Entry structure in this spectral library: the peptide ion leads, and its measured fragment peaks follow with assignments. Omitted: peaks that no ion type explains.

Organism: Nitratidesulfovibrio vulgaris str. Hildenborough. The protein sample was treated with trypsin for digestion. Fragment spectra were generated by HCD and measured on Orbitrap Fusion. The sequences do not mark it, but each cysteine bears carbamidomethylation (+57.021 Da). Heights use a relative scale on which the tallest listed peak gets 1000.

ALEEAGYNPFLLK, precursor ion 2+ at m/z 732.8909
102.055 <76> "imm(E)"
130.087 <68> "y1-NH3"
136.076 <81> "imm(Y)"
147.113 <138> "y1"
157.134 <954> "a2"
185.129 <788> "b2"
201.088 <57> "int(EA)"
215.140 <51> "int(LE-CO)"
231.098 <95> "int(EE-CO)"
241.083 <149> "int(EE-H2O)"
243.135 <113> "int(LE)"
245.129 <72> "int(PF)"
259.094 <251> "int(EE)"
260.198 <194> "y2"
312.120 <193> "int(EEA-H2O)"
314.172 <229> "b3"
330.131 <148> "int(EEA)"
358.214 <140> "int(PFL)"
359.174 <56> "int(NPF)"
372.177 <66> "int(LEE)"
373.282 <143> "y3"
443.215 <137> "b4"
471.298 <69> "int(PFLL)"
617.405 <741> "y5"
894.513 <245> "y7"
951.534 <1000> "y8"
1022.571 <816> "y9"
1133.603 <79> "y10-H2O"
1151.614 <521> "y10"
1262.648 <70> "y11-H2O"
1280.658 <309> "y11"
How sure: confident, 99%

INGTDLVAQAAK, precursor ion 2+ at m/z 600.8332
147.113 <118> "y1"
211.108 <149> "b2-NH3"
218.151 <142> "y2"
228.136 <158> "b2"
289.189 <117> "y3"
417.249 <121> "y4"
488.284 <805> "y5"
587.356 <750> "y6"
700.439 <527> "y7"
815.469 <727> "y8"
916.519 <185> "y9"
973.533 <1000> "y10"
1087.584 <464> "y11"
How sure: confident, 99%

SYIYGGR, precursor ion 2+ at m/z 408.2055
136.076 <278> "imm(Y)"
158.093 <155> "y1-NH3"
175.120 <257> "y1"
223.109 <1000> "a2"
251.104 <164> "b2"
272.136 <120> "y3-NH3"
289.163 <159> "y3"
435.201 <125> "y4-NH3"
452.227 <607> "y4"
565.312 <567> "y5"
How sure: probable, 95%